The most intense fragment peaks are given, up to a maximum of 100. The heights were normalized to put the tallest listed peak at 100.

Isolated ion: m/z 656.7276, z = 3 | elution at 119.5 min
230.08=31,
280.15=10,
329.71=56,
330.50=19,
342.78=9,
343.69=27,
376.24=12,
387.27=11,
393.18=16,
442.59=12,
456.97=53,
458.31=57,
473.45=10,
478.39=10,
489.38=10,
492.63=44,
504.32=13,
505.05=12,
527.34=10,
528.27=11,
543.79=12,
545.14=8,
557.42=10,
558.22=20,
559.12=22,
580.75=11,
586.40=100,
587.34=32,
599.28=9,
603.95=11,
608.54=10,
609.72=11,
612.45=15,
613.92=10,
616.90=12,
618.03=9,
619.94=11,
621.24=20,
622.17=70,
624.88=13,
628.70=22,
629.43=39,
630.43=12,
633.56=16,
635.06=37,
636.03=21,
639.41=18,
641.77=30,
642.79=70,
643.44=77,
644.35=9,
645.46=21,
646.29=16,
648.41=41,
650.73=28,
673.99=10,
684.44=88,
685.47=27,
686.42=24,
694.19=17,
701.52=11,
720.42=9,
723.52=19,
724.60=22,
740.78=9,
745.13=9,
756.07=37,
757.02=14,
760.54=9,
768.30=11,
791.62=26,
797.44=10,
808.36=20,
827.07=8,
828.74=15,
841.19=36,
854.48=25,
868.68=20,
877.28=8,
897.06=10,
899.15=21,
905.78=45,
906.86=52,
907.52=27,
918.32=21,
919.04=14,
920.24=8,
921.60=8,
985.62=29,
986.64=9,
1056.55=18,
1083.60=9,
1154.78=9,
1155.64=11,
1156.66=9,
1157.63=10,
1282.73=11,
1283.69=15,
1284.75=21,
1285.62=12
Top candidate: [TMT6plex]-K[TMT6plex]VPEAMGLPEAVLR - 99%
Modified residues: a TMT 6/10/11-plex tag on the N-terminus and a TMT 6/10/11-plex tag on K1
Chemical formula: C83[13C]8H156N20[15N]2O23S
Calculated monoisotopic mass: 1967.1643 Da
Precursor mass error: -1.7 ppm
Observed mass: 1967.161 Da
Order taken from the database: K1-V2, P3-E4, P9-E10, L13-R14
Explained peaks: 387.27 = y3, 458.31 = y4, 684.44 = y6, 797.44 = y7, 854.48 = y8, 985.62 = y9, 1056.55 = y10, 1282.73 = y12, 641.77 = y12^2, 456.97 = b4^2, 586.40 = b7^2, 1284.75 = b8, 642.79 = b8^2, 756.07 = b10^2, 791.62 = b11^2, 841.19 = b12^2, 685.47 = y6 isotope, 986.64 = y9 isotope, 1285.62 = b8 isotope

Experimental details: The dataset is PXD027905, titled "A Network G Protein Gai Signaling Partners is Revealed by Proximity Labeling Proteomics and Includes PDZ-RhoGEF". The sample comes from Homo sapiens. Digestion enzyme: trypsin. Instrument = Orbitrap Fusion; fragmentation = CID. Low-resolution MS/MS; allow 0.5 m/z on fragment masses.